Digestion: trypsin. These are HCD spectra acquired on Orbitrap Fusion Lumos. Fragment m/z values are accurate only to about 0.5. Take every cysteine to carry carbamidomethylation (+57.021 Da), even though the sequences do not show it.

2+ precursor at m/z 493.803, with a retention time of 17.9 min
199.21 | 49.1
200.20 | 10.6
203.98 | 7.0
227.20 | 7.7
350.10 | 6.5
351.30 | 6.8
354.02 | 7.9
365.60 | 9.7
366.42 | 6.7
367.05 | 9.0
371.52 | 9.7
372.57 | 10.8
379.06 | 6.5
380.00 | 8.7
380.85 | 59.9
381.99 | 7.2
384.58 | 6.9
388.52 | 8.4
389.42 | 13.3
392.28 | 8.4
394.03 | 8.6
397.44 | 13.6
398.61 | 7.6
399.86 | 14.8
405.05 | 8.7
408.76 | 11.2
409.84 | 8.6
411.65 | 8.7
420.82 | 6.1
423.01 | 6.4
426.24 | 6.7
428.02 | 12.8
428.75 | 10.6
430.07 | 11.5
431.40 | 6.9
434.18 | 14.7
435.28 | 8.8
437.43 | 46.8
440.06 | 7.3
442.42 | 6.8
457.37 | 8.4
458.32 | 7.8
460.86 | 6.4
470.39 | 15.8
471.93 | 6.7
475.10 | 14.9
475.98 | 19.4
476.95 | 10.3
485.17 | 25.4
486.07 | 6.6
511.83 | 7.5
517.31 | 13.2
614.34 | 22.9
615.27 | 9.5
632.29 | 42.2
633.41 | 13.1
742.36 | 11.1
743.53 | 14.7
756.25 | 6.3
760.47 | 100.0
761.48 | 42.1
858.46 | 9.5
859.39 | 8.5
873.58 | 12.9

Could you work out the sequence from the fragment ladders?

The precursor has m/z 493.803 and charge 2+, which gives a neutral mass of 985.591 Da.

y ladder, starting at 19.018 for water plus a proton, read from the C-terminus:
y? 389.42: +370.40 = unidentified residues
y? 517.31: +127.89 = K/Q
y? 632.29: +114.98 = D
y? 760.47: +128.18 = K/Q
y? 873.58: +113.11 = L/I
Mass difference, last y ion to MH+: 113.02 = L/I

For the b series, read from the N-terminus and start from a proton (1.007):
b2 227.20: +226.19 = a gap consistent with E + P, or L/I + L/I
b4 470.39: +243.19 = a gap consistent with D + K/Q, or E + N, or G + W, or R + S

From these steps alone: LL(K/Q)D(K/Q)<gap 370.40>. Any L could be I.

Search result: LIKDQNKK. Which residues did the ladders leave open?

Gap 370.40 -> NKK (370.233)
The peptide's calculated mass is 985.592 Da.

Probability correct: 0.99
Peak annotations: 760.47 y6, 380.85 y6++, 199.21 a2, 437.43 y7++, 632.29 y5, 761.48 y6 isotope, 614.34 y5-H2O, 470.39 b4, 389.42 y3, 517.31 y4, 633.41 y5 isotope, 873.58 y7, 615.27 y5-H2O isotope, 227.20 b2, 442.42 a4